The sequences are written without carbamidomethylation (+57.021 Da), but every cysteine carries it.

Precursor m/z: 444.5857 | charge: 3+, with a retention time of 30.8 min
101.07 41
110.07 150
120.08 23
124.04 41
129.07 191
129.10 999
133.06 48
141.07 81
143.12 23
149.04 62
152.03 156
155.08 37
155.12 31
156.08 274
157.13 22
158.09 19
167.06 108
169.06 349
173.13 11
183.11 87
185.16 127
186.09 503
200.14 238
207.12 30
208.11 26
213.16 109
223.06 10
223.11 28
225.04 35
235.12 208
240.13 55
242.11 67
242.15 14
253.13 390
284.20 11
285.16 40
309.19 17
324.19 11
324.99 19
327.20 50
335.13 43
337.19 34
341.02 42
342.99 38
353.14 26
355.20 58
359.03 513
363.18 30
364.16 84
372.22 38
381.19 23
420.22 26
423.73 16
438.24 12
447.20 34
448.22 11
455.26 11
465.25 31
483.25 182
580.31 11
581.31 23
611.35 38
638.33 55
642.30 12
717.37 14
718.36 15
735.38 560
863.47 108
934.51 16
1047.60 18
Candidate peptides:
1) GQVLAKPGSIQPH: 99%
PTMs: none | Formula: C59H98N18O17 | Precursor mass error: -0.3 ppm | Bonds covered: 10 of 12 | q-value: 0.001 | Termini: one end was not made by the enzyme
Fragment assignments:
156.08,y1
253.13,y2
381.19,y3
581.31,y5
638.33,y6
735.38,y7
863.47,y8
934.51,y9
1047.60,y10
186.09,b2
285.16,b3
235.12,y2-H2O
363.18,y3-H2O
364.16,y3-NH3
717.37,y7-H2O
423.73,y8-NH3^2
169.06,b2-NH3
158.09,a2
242.11,internal PGS
284.20,internal VLA
355.20,internal PGSI
483.25,internal PGSIQ
580.31,internal PGSIQP
101.07,immonium Q
110.07,immonium H

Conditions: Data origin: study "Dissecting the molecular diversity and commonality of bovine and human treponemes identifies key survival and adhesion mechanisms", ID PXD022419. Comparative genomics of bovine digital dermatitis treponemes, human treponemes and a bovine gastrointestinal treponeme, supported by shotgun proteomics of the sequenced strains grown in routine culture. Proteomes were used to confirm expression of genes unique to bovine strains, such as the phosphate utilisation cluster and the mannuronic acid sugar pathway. Experimental condition: material: cell pellet. The protein sample was treated with trypsin for digestion. MS used: Q Exactive.